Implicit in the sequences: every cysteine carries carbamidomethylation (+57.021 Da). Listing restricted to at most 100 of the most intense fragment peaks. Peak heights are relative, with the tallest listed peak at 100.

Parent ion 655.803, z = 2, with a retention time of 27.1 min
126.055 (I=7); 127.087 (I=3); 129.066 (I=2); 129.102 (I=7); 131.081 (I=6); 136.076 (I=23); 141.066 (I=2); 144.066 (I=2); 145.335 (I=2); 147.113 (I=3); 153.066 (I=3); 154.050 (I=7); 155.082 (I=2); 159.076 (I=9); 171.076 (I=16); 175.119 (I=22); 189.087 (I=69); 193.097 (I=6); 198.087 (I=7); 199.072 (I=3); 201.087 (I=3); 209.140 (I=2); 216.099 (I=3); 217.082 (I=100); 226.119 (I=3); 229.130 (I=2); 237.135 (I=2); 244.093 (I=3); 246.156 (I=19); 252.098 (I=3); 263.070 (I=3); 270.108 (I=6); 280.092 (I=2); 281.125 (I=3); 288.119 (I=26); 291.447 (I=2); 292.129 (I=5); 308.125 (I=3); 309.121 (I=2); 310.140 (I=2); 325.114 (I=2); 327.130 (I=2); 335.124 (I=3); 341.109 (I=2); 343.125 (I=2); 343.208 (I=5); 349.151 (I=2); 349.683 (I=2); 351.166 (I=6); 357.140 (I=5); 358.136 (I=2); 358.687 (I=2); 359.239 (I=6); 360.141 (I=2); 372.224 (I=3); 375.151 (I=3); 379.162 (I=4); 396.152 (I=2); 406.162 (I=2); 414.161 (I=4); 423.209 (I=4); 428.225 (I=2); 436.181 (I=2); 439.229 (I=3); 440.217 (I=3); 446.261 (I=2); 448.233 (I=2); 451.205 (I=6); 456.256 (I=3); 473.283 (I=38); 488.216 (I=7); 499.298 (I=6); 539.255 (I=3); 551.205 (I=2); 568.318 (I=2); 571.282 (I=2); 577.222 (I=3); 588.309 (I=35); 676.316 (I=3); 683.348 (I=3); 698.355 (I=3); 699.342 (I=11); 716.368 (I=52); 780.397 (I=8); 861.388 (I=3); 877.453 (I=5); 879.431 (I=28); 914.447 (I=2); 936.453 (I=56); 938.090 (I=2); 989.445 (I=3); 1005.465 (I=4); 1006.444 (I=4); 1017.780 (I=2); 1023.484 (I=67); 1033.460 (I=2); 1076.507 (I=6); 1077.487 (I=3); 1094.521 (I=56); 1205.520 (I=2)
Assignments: {"175.119": "y1+", "246.156": "y2+", "359.239": "y3+", "473.283": "y4+", "588.309": "y5+", "716.368": "y6+", "358.687": "y6++", "879.431": "y7+", "440.217": "y7++", "936.453": "y8+", "1023.484": "y9+", "1094.521": "y10+", "217.082": "b2+", "288.119": "b3+", "375.151": "b4+", "229.130": "y2-NH3+", "456.256": "y4-NH3+", "571.282": "y5-NH3+", "698.355": "y6-H2O+", "699.342": "y6-NH3+", "349.683": "y6-H2O++", "1005.465": "y9-H2O+", "1076.507": "y10-H2O+", "1077.487": "y10-NH3+", "539.255": "y10-NH3++", "199.072": "b2-H2O+", "270.108": "b3-H2O+", "357.140": "b4-H2O+", "414.161": "b5-H2O+", "577.222": "b6-H2O+", "189.087": "a2+", "131.081": "int(AS-CO)", "141.066": "int(AS-H2O)", "159.076": "int(AS)", "198.087": "int(ASG-H2O)", "201.087": "int(EA)", "216.099": "int(ASG)", "244.093": "int(QD)", "292.129": "int(YQ)", "308.125": "int(SGY)", "349.151": "int(GYQ)", "358.136": "int(QDN)", "379.162": "int(ASGY)", "436.181": "int(SGYQ)", "136.076": "Imm-Y"}
Interpretation: SEASGYQDNIAR
How sure: 99%
Modified residues: none
Molecular formula: C53H83N17O22
Intensity explained: 79%
Backbone bonds with an ion: 10 of 11
Protein: Desmin (DES, P17661)

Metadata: Source organism: Homo sapiens. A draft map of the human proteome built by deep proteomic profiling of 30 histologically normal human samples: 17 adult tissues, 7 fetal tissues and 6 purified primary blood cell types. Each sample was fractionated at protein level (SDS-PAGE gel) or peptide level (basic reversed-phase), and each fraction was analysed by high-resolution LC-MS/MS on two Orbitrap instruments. Recorded for this sample: clinical group: histologically normal; time: adult; material: prostate; extract: basic reversed-phase peptide fractionation; method: basic reversed-phase fractionation, LTQ Orbitrap Elite; fraction: 12. Fragmentation was carried out by HCD.